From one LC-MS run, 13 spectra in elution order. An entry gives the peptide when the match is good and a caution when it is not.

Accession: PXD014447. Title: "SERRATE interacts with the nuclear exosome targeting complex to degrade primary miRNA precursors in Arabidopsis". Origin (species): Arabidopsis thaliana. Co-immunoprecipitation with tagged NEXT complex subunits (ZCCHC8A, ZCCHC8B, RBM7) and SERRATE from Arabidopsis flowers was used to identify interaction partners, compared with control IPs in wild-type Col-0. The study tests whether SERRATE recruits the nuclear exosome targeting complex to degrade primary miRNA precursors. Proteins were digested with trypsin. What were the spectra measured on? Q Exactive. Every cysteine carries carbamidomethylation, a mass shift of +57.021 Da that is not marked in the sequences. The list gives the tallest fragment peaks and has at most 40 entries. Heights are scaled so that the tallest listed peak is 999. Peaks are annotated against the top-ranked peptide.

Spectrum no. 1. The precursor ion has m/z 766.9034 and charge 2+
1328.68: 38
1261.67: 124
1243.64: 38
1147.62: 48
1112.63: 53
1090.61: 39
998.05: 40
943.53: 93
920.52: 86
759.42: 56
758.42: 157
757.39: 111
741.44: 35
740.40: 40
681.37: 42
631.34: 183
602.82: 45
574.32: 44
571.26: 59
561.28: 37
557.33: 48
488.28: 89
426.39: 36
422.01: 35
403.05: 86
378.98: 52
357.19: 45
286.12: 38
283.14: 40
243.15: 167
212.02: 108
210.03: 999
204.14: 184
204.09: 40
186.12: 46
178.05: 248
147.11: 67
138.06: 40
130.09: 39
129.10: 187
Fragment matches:
* 129.10 = y(1)-H2O
* 130.09 = y(1)-NH3
* 147.11 = y(1)
* 186.12 = y(2)-H2O
* 204.14 = y(2)
* 243.15 = int. GKG
* 488.28 = y(6)
* 571.26 = b(8)-H2O
* 574.32 = y(14)++
* 602.82 = y(15)++
* 631.34 = y(16)++
* 757.39 = precursor-H2O++
* 758.42 = y(10)
* 943.53 = y(12)
* 1090.61 = y(13)
* 1147.62 = y(14)
* 1261.67 = y(16)
* 1328.68 = b(18)
Possible sequences:
* GGGVGGGFGKGGGVGGGIGK at M+1 | probable, 90%
Modifications: none; Explained intensity: 43%; Order taken from the database: G1-V4, G9-K10, G11-V14, G15-I18

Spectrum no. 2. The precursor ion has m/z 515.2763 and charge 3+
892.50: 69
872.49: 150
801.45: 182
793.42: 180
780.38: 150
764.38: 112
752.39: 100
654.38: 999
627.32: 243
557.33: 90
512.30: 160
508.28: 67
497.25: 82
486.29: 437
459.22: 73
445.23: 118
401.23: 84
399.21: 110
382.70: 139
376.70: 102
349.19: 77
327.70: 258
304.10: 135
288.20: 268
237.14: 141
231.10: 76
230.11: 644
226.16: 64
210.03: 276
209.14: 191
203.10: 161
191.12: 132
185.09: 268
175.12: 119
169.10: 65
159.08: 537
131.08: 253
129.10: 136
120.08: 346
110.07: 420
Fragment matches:
* 175.12 = y(1)
* 185.09 = b(2)
* 288.20 = y(2)
* 401.23 = y(7)++
* 801.45 = y(7)
* 872.49 = y(8)
Possible sequences:
* PSMKEVAAELEALR | unlikely, 30%
* TEPSTAEARPLPKF | unlikely, 10%
Different peptides fit this precursor.

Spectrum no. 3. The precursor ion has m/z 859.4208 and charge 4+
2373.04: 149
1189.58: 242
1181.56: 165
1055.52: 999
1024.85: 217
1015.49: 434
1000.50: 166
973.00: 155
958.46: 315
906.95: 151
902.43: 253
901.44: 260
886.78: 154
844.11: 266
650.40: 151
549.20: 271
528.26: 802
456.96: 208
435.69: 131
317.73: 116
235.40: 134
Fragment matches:
* 528.26 = y(11)++
* 549.20 = b(6)
* 886.78 = y(27)+++
* 901.44 = y(9)
* 958.46 = y(10)
* 1000.50 = y(30)+++
* 1055.52 = y(11)
* 1189.58 = b(24)++
Possible sequences:
* SGSMADILNSSARPPHGKTPGTSQPGPANASEGQK at M+2 | possible, 60%

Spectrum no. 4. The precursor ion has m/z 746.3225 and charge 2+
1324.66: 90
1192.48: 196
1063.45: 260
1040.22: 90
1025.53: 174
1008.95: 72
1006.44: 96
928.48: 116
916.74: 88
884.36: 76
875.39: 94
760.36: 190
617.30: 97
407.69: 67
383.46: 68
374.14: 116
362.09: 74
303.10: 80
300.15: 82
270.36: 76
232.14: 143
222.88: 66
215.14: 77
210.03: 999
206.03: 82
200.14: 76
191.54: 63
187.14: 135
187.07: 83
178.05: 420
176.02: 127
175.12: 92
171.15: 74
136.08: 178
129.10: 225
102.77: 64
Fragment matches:
* 175.12 = y(1)
* 187.07 = b(2)
* 232.14 = y(2)
* 300.15 = b(3)
* 760.36 = y(7)
* 875.39 = y(8)
* 1006.44 = y(9)
* 1063.45 = y(10)
* 1192.48 = y(11)
Possible sequences:
* DAIEGMN(deam)GQDLDGR | confident, 99%
Modifications: deamidation on N7; Explained intensity: 24%; Order taken from the database: D1-A2, G8-D12

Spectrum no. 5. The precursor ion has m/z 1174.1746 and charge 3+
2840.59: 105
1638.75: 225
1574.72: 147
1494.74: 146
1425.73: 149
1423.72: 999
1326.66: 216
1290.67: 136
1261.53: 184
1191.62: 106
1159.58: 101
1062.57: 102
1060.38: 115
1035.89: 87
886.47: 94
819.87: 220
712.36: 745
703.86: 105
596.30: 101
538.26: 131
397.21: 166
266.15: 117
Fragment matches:
* 266.15 = int. APP
* 712.36 = y(15)++
* 886.47 = y(8)
* 1261.53 = b(15)
* 1326.66 = y(14)
* 1423.72 = y(15)
* 1494.74 = y(16)
Possible sequences:
* MYQGGAGGEAGGPGASGMDEDEAPPASGGAGPKIEEVD at M+2 | possible, 60%

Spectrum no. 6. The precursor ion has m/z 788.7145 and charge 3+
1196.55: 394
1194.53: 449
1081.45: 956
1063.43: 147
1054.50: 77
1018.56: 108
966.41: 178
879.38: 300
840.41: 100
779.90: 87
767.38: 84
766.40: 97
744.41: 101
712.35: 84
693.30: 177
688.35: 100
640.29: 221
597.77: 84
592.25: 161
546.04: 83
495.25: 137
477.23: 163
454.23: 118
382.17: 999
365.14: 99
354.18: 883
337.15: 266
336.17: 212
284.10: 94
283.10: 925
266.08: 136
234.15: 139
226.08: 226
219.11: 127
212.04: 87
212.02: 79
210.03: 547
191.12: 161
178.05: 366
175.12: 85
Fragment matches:
* 191.12 = a(2)
* 219.11 = b(2)
* 234.15 = y(2)
* 454.23 = y(4)
* 477.23 = b(8)++
* 640.29 = y(6)
* 840.41 = y(8)
* 1054.50 = b(9)
* 1196.55 = y(13)
Possible sequences:
* AFMKTPYNTLGGGANTVADGYSK at M+1 | probable, 90%
Modifications: none; Explained intensity: 15%; Order taken from the database: A1-F2, M3-N8, G11-N15, T16-V17, A18-D19, G20-Y21, S22-K23

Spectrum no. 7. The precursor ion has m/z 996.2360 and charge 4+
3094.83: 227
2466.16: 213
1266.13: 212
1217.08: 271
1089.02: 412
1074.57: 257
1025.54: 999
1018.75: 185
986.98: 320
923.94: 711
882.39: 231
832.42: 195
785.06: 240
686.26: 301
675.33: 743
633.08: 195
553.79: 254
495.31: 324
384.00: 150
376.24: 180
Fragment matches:
* 495.31 = b(4)
* 553.79 = b(11)++
* 675.33 = b(13)++
* 923.94 = y(17)++
* 1074.57 = y(9)
* 1089.02 = y(20)++
* 1217.08 = y(22)++
Possible sequences:
* RPQLPGNASNANEVVQQTTQPEASSDAN(deam)GQDWKATLR at M+2 | possible, 60%

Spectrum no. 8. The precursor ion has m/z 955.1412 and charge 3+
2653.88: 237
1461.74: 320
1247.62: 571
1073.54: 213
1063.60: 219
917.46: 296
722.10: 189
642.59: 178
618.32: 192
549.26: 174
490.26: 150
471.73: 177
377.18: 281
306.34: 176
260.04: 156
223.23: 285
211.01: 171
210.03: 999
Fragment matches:
* 377.18 = y(3)
* 490.26 = y(4)
* 618.32 = y(5)
* 917.46 = y(8)
* 1247.62 = y(12)
Possible sequences:
* AAAPSKSAATSSNGVDSLSSGVDALQISDR at M+1 | possible, 50%
* AAAPSKSAATSSN(deam)GVDSLSSGVDALQISDR | unlikely, 10%
Either deamidation, or the instrument picked a heavier isotope.

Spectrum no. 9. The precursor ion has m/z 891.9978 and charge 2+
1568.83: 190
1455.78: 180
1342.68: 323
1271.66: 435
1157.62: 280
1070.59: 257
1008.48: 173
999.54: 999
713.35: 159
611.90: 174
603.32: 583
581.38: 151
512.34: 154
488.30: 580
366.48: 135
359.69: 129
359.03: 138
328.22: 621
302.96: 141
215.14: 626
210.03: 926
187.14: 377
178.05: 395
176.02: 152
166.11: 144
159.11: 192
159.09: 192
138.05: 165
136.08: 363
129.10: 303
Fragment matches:
* 159.09 = imm. W
* 187.14 = a(2)
* 215.14 = b(2)
* 328.22 = b(3)
* 488.30 = y(4)
* 512.34 = b(5)
* 603.32 = y(5)
* 999.54 = y(8)
* 1070.59 = y(9)
* 1157.62 = y(10)
* 1271.66 = y(11)
* 1342.68 = y(12)
* 1455.78 = y(13)
* 1568.83 = y(14)
Possible sequences:
* TIILANSAPWIN(deam)GKQR | confident, 99%
Modifications: deamidation on N12; Explained intensity: 60%; Order taken from the database: T1-I2, P9-I11, G13-R16

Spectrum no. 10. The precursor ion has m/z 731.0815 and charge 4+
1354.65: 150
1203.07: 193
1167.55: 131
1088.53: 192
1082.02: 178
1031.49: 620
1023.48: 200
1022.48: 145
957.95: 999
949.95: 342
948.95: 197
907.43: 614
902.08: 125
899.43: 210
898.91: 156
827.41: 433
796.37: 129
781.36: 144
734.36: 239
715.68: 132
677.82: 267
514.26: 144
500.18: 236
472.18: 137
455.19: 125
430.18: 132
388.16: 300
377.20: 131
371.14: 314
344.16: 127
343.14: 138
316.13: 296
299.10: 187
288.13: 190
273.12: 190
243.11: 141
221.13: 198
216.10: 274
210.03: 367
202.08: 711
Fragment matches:
* 202.08 = b(2)
* 243.11 = int. AGN
* 288.13 = int. WE-CO
* 316.13 = int. WE
* 344.16 = int. AGNT
* 371.14 = b(3)-NH3
* 377.20 = y(3)
* 388.16 = b(3)
* 430.18 = int. NWE
* 500.18 = b(4)-NH3
* 514.26 = y(4)
* 677.82 = y(11)++
* 734.36 = y(12)++
* 781.36 = y(6)
* 827.41 = y(14)++
* 898.91 = y(15)-NH3++
* 907.43 = y(15)++
* 948.95 = y(16)-H2O++
* 957.95 = y(16)++
* 1022.48 = y(17)-H2O++
* 1082.02 = y(18)++
* 1088.53 = y(9)
* 1167.55 = y(20)++
* 1203.07 = y(21)++
* 1354.65 = y(11)
Possible sequences:
* SNWEAGNTFTCSVLHEGLHNH(ox)HTEK | possible, 55%
* SNWEAGNTFTCSVLHEGLH(ox)NHHTEK | unlikely, 5%
Same sequence; the site is what is uncertain.

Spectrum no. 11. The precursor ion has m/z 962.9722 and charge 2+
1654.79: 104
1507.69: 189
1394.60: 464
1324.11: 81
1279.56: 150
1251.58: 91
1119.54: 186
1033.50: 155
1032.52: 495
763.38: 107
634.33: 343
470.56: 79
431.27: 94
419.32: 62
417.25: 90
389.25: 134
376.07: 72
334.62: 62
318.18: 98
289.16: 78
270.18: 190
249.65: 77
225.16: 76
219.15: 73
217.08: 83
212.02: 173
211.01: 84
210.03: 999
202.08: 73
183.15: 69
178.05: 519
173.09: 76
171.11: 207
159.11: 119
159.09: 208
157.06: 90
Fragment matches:
* 171.11 = b(2)
* 270.18 = b(3)
* 289.16 = y(3)
* 318.18 = int. AVF
* 389.25 = a(4)
* 417.25 = b(4)
* 431.27 = int. AVFI
* 634.33 = y(6)
* 763.38 = y(7)
* 1032.52 = y(10)
* 1119.54 = y(11)
* 1279.56 = y(12)
* 1394.60 = y(13)
* 1507.69 = y(14)
Possible sequences:
* VAVFIDCSPTAEPTFGGR at M+1 | confident, 99%
Modifications: only the fixed ones; Explained intensity: 45%; Order taken from the database: V1-A2, P9-A11, P13-F15, G16-R18

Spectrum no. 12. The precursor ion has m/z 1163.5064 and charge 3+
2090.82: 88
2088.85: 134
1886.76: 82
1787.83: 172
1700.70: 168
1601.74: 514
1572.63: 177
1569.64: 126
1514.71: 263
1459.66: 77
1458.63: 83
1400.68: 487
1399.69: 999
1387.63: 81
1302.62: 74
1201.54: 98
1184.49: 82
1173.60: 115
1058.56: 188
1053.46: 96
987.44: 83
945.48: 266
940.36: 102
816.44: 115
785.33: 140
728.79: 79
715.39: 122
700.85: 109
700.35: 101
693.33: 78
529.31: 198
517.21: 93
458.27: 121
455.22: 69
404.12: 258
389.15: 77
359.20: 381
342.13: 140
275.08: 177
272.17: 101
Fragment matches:
* 272.17 = y(2)
* 275.08 = b(2)
* 342.13 = int. DPE
* 359.20 = y(3)
* 389.15 = int. CDL
* 404.12 = b(3)
* 458.27 = y(4)
* 517.21 = b(4)
* 529.31 = y(5)
* 700.35 = y(12)++
* 700.85 = y(12)++ iso1
* 715.39 = y(6)
* 728.79 = b(12)++
* 785.33 = b(13)++
* 816.44 = y(7)
* 945.48 = y(8)
* 1058.56 = y(9)
* 1173.60 = y(10)
* 1302.62 = y(11)
* 1399.69 = y(12)
* 1514.71 = y(13)
* 1569.64 = b(13)
* 1601.74 = y(14)
* 1700.70 = b(14)
* 1787.83 = y(15)
* 1886.76 = b(15)
* 2088.85 = b(17)
Possible sequences:
* NCEIPHEGPFCDLMWSDPEDIETWAVSPR at M+1 | confident, 99%
Modifications: only the fixed ones; Explained intensity: 77%; Order taken from the database: N1-C2, P5-D12, P28-R29

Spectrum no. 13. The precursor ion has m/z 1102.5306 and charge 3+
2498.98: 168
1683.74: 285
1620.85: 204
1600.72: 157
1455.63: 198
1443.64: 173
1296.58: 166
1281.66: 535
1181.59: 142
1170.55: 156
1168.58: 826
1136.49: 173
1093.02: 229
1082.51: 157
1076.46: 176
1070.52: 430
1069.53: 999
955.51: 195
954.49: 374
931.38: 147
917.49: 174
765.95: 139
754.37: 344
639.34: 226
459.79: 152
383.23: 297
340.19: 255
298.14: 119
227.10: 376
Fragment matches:
* 227.10 = int. PE
* 298.14 = int. EAP
* 340.19 = int. PEI
* 639.34 = y(5)
* 754.37 = y(6)
* 954.49 = y(8)
* 1168.58 = y(10)
* 1281.66 = y(11)
* 1620.85 = y(14)
* 1683.74 = b(15)
Possible sequences:
* LDPTSSEGEEKFYEAPEILVDSIDYTSLR at M+2 | probable, 90%
Modifications: none; Explained intensity: 44%; Order taken from the database: L1-A15, P16-I18, V20-D21, S22-I23, Y25-R29